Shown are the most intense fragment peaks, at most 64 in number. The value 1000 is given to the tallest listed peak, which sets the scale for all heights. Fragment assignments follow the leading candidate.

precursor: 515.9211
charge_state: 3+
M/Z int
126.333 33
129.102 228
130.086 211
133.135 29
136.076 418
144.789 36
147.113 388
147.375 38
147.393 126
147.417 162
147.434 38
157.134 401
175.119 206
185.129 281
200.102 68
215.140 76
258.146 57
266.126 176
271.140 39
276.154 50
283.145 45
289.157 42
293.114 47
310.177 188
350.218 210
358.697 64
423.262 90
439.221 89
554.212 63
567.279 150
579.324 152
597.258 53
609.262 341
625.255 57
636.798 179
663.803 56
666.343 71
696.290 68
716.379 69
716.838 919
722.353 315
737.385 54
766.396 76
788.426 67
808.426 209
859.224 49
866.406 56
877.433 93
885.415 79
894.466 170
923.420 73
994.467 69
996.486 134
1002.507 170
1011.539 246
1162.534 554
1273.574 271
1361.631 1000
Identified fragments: 147.11 [y1+]; 276.15 [y2+]; 439.22 [y3+]; 567.28 [y5+]; 666.34 [y6+]; 737.39 [y7+]; 808.43 [y8+]; 1002.51 [y10+]; 1162.53 [y11+]; 1361.63 [y13+]; 716.84 [y14++]; 185.13 [b2+]; 129.10 [y1-H2O+]; 130.09 [y1-NH3+]; 258.15 [y2-H2O+]; 1273.57 [y12-NH3+]; 636.80 [y12-H2O++]; 157.13 [a2+]; 200.10 [int. AQ]; 266.13 [int. GHA]; 271.14 [int. AAQ]; 293.11 [int. YE]; 136.08 [imm(Y)]
Candidate sequences: {"IAAQC[Carbamidomethyl]GHAAVGAYEK": "very strong"}
Calculated mass: 1544.7406 Da
Explained intensity: 62%
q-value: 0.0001
Protein: peptidyl-tRNA hydrolase (LOC113502996, A0A7E5WIN9)
Taxon: Trichoplusia ni
Observed mass: 1544.741 Da
Residues whose order the peaks leave open: A3-Q4, G6-H7, G11-A12

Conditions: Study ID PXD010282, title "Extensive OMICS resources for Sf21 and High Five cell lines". The study's record names Spodoptera frugiperda and Trichoplusia ni. Sample details: strain: High Five; material: cells; extract: tryptic peptides, high pH reversed-phase prefractionated; method: MaxQuant Andromeda peak list, HCD FTMS. The proteins underwent trypsin digestion. The software merged each recognised isotope cluster into one peak at charge 1.